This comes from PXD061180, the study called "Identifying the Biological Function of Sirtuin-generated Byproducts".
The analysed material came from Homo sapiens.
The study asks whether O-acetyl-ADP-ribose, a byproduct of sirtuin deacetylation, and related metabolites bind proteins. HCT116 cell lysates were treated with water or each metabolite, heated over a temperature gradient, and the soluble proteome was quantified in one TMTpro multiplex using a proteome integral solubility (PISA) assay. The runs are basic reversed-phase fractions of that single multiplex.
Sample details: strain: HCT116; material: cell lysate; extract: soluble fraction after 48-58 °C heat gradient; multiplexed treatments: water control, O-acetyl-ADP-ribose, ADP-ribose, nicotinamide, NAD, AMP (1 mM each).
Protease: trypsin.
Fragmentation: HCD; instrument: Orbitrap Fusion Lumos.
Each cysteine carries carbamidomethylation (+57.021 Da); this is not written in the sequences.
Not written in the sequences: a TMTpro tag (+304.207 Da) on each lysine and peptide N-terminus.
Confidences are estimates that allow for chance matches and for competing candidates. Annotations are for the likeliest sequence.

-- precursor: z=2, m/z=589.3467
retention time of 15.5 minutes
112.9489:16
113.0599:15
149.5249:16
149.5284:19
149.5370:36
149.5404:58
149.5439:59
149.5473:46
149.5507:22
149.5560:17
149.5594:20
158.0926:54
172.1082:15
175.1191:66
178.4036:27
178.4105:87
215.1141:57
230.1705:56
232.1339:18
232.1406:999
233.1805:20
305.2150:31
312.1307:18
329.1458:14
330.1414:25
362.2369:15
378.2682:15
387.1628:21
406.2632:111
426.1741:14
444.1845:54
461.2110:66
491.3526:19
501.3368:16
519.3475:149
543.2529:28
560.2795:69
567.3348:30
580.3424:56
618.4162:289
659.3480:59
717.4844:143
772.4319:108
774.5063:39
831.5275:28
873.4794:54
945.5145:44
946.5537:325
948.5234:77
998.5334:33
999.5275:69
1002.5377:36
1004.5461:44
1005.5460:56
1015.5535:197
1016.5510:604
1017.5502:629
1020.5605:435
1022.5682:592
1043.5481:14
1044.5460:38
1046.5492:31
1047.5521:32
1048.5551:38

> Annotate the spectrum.
- 175.1191: y1 +R
- 232.1406: y2 +G
- 461.2110: y5 +GGD
- 560.2795: y6 +V
- 659.3480: y7 +V
- 772.4319: y8 +L
- 406.2632: b1 +T
- 519.3475: b2 +L
- 618.4162: b3 +V
- 717.4844: b4 +V
- 774.5063: b5 +G
- 831.5275: b6 +G
- 946.5537: b7 +D
- 158.0926: y1-NH3
- 215.1141: y2-NH3
- 330.1414: y3-NH3
- 387.1628: y4-NH3
- 444.1845: y5-NH3
- 543.2529: y6-NH3
- 501.3368: b2-H2O
- 378.2682: a1
- 491.3526: a2
- 580.3424: p-H2O^2+
- 329.1458: int VGGD
- 305.2150: tag ion

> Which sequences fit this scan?
TLVVGGDGR - 0.99

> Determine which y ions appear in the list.
y1, y2, y5, y6, y7 and y8.

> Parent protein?
Phosphoglucomutase-1 (PGM1, P36871), residues 56 to 64.

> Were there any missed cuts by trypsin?
No missed sites.

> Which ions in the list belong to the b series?
b1, b2, b3, b4, b5, b6 and b7.